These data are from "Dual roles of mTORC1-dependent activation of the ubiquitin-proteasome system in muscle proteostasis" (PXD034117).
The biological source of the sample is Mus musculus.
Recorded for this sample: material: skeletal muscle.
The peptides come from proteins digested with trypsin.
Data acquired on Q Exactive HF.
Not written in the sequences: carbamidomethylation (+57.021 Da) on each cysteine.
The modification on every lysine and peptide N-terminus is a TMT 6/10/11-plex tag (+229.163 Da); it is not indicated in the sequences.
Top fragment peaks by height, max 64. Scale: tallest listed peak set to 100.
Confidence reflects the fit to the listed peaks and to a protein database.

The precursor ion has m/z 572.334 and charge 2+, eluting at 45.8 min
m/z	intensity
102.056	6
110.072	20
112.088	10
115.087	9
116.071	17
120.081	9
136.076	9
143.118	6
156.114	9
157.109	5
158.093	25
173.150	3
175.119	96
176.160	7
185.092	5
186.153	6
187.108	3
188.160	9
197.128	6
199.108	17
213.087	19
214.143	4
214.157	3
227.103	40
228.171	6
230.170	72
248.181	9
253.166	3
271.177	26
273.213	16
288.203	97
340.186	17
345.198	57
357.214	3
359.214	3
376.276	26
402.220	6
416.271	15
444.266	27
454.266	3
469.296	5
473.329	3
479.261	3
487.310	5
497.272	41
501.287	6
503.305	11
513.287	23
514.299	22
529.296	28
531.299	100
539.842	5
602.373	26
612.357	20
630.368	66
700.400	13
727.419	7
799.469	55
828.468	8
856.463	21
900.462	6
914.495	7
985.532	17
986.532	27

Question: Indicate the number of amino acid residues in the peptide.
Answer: It has 8 residues.

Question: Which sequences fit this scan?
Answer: DVSVPELR
Chance of being right: 0.99

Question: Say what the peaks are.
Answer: b(3) = 531.299 | y(2) = 288.203 | y(1) = 175.119 | tag ion = 230.170 | b(4) = 630.368 | b(1) = 345.198 | y(7) = 799.469 | y(4)-NH3 = 497.272 | internal PE = 227.103 | b(2) = 444.266 | a(4) = 602.373 | y(2)-NH3 = 271.177 | y(1)-NH3 = 158.093 | b(3)-H2O = 513.287 | y(4) = 514.299 | b(6) = 856.463 | b(4)-H2O = 612.357 | internal PEL = 340.186 | internal PE-CO = 199.108 | a(2) = 416.271 | y(6) = 700.400 | a(3) = 503.305 | Imm-R-NH3 = 112.088 | a(6) = 828.468 | b(5) = 727.419 | internal VP = 197.128 | Imm-E = 102.056 | y(1)-H2O = 157.109 | internal VS = 187.108

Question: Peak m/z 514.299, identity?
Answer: Peak at m/z 514.299, assigned y(4): the last 4 residues (PELR), charge 1+.

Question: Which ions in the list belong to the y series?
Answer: y1, y2, y4, y6 and y7.

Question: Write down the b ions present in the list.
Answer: b1, b2, b3, b4, b5 and b6.